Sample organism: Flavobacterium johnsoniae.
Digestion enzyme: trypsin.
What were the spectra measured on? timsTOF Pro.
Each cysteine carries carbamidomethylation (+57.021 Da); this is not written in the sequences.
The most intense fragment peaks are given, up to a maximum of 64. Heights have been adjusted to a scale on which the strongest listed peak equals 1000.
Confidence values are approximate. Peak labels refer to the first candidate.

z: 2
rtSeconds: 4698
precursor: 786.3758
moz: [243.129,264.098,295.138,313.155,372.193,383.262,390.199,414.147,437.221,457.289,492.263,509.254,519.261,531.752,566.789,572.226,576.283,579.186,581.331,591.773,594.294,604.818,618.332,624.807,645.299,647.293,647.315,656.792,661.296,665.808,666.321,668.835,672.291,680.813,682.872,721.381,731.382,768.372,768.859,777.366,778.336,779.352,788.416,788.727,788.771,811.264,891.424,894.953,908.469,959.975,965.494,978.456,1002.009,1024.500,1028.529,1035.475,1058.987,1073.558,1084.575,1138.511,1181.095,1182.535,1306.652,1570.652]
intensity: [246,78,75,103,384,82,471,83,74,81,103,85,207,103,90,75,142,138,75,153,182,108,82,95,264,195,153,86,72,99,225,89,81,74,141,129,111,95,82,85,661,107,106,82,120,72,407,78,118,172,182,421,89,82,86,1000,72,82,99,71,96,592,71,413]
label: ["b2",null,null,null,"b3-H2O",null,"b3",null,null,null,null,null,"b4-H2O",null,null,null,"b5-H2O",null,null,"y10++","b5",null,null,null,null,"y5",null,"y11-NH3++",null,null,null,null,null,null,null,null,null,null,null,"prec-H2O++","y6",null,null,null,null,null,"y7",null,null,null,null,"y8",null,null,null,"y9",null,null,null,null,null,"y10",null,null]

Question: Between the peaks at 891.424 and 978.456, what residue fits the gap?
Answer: Difference 87.032, in line with serine (S) (residue mass 87.032).

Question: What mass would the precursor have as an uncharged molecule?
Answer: In daltons, 1570.737, from (m/z − 1.00728) × 2.

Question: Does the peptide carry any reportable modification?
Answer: No, there is none to report.

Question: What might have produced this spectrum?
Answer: EIFFGSIMEEVDR, probability 99%

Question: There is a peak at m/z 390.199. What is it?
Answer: m/z 390.199 is labelled b3, which refers to the first 3 residues (EIF), charge 1+.

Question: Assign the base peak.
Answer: That peak, m/z 1035.475, is y9: the last 9 residues (GSIMEEVDR), charge 1+.

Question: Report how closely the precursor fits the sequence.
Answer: From the calculated m/z, 786.3741, an error of +2.1 ppm follows.

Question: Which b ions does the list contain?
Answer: b2, b3 and b5.